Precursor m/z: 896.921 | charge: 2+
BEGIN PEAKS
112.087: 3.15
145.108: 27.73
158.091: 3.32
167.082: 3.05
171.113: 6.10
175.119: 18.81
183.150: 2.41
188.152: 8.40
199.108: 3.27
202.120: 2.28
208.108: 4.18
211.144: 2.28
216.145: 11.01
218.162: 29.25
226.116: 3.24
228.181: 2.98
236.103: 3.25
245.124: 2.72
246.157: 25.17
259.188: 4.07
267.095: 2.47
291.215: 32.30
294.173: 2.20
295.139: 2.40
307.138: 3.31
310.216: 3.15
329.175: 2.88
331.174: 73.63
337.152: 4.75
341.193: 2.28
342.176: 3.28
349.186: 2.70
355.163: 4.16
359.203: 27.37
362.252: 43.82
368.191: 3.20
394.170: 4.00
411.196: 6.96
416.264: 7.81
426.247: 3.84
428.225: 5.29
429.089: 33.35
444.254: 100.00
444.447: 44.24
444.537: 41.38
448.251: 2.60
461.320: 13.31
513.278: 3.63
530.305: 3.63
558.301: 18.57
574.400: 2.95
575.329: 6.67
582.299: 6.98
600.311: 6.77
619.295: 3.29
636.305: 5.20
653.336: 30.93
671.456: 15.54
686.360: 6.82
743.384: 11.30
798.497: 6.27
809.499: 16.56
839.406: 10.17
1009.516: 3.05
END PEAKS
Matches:
- [iTRAQ4plex]-ADLNQGIGEPQS[Phospho]PSR (confidence 98%)
PTMs: an iTRAQ 4-plex tag on the N-terminus and phosphorylation on S12
Chemical formula: C68[13C]3H118N22[15N]O29P
Bonds covered: 8 of 14
Organism: Homo sapiens
Observed mass: 1791.827 Da
Order taken from the database: I7-S12, P13-S14
Ion assignments:
R-NH3 immonium 112.09
whole tag 145.11
y1-NH3 158.09
internal GI 171.11
y1 175.12
a1 188.15
b1 216.15
internal PQ 226.12
y2-NH3 245.12
b2 331.17
internal EPQ-H2O 337.15
y3-H2O 341.19
y3-NH3 342.18
internal EPQ 355.16
y3 359.20
a3 416.26
b3-H2O 426.25
y4-H3PO4 428.23
b3 444.25
a4 530.31
b4 558.30
y6-H3PO4 653.34
b5 686.36
b6 743.38
y10-H3PO4 1009.52

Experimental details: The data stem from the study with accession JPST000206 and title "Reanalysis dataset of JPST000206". The sample under study is from Homo sapiens. Sample conditions: strain: HCT116; material: cells; extract: IMAC phosphopeptide enrichment; itraq mix: metastatic clone (116, 117) and non-metastatic parent clone (114, 115). The protease here was trypsin. Which instrument? LTQ Orbitrap Velos.